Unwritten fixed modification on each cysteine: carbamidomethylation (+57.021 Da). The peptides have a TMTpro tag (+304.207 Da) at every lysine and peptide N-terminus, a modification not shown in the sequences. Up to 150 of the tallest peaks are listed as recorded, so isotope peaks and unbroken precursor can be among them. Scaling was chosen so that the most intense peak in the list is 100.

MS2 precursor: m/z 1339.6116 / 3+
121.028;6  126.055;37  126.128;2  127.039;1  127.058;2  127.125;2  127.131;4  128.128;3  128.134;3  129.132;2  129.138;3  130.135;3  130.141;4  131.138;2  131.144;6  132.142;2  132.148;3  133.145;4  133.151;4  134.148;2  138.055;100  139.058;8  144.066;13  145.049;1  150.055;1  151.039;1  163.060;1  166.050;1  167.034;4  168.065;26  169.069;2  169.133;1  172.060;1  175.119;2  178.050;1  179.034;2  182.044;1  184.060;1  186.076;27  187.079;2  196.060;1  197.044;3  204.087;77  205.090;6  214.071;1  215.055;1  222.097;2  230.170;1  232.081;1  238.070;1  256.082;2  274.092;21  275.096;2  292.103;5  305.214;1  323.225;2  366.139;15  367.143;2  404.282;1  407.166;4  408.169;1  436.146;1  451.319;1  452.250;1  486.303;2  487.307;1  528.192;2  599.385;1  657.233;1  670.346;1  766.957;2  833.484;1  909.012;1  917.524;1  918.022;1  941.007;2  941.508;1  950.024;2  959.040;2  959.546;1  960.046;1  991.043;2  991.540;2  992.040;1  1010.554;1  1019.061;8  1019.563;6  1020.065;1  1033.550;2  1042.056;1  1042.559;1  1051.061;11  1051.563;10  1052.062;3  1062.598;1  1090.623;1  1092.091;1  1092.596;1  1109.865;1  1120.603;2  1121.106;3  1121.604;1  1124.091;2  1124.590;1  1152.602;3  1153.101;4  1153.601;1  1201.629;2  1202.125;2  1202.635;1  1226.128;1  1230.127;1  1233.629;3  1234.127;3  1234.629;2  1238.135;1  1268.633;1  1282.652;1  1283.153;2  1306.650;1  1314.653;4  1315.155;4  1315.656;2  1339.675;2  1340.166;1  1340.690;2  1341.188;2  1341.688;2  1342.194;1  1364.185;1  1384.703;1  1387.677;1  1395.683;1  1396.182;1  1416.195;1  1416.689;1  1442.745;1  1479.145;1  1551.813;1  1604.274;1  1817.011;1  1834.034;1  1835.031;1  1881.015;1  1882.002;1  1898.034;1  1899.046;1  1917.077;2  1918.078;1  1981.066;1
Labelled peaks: y1 (175.12), y4 (486.30), b8 (1152.60), b9-NH3 (1282.65), a8 (1124.59), HexNAc fragment (138.06), HexNAc fragment (144.07), HexNAc-2H2O (168.07), HexNAc-H2O (186.08), HexNAc (204.09), HexHexNAc (366.14), Hex2HexNAc (528.19), Y1²⁺ (1051.06), Y1+Fuc²⁺ (1124.09), Y3²⁺ (1233.63), Y4²⁺ (1314.65), Y5²⁺ (1395.68), Y0 (1898.03), cleaved tag (305.21), reporter (126.13), reporter (127.13), reporter (127.13), reporter (128.13), reporter (128.13), reporter (129.13), reporter (129.14), reporter (130.14), reporter (130.14), reporter (131.14), reporter (131.14), reporter (132.14), reporter (132.15), reporter (133.15), reporter (133.15), reporter (134.15), HexNAc fragment M+1 (139.06), HexNAc-2H2O M+1 (169.07), HexNAc-H2O M+1 (187.08), HexNAc M+1 (205.09), HexHexNAc M+1 (367.14), y4 M+1 (487.31), Y1²⁺ M+1 (1051.56), Y1²⁺ M+2 (1052.06), b8 M+1 (1153.60), Y3²⁺ M+1 (1234.13), Y3²⁺ M+2 (1234.63), Y4²⁺ M+1 (1315.16), Y4²⁺ M+2 (1315.66), Y5²⁺ M+1 (1396.18), Y0 M+1 (1899.05)
Candidate peptides:
1) M[Oxidation]IENGSLSFLPTLR with an N-glycan of about 2118 Da, composition not settled, taking the precursor as the M+1 isotope peak [high]
Measured neutral mass: 4015.813 Da

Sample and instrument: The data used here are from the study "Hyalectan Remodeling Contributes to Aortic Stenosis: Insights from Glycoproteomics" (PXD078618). Organism of origin: Homo sapiens. The digestion used trypsin. Note that the data were acquired on Orbitrap Ascend with HCD fragmentation.